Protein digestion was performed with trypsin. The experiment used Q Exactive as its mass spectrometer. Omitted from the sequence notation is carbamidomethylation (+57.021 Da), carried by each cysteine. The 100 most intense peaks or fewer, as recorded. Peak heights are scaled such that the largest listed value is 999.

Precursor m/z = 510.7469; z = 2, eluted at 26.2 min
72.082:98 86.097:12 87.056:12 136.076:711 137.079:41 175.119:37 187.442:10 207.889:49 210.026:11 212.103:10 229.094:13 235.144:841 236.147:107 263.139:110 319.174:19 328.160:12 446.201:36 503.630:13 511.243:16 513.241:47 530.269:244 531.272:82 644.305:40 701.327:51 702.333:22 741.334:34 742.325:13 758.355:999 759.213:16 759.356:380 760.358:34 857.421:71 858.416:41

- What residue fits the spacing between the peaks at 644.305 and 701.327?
  The spacing comes out at 57.022. That corresponds to glycine (G), residue mass 57.021.

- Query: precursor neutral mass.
  Subtract 1.00728 from the m/z and multiply the result by 2: 1019.479 Da.

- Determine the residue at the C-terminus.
  Residue: arginine (R).

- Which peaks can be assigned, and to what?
  175.119 y1 +R, 319.174 y3 +GS, 530.269 y5 +PN, 644.305 y6 +N, 701.327 y7 +G, 758.355 y8 +G, 857.421 y9 +V, 263.139 b2 +YV, 513.241 y5-NH3, 741.334 b8-H2O, 742.325 b8-NH3, 235.144 a2, 212.103 int. NP, 229.094 int. GGN, 328.160 int. VGGN, 72.082 immonium V, 87.056 immonium N, 136.076 immonium Y, 137.079 immonium Y iso1, 236.147 a2 iso1, 531.272 y5 iso1, 702.333 y7 iso1, 759.356 y8 iso1, 760.358 y8 iso2

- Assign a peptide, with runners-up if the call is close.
  YVGGNPNGSR
Confidence: 99%

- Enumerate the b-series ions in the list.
  b2.

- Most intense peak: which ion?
  The identity of the m/z 758.355 peak is y8: the last 8 residues (GGNPNGSR), charge 1+.

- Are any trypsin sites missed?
  No missed sites.

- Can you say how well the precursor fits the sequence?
  That is an error of +0.8 ppm, since the calculated m/z is 510.7465.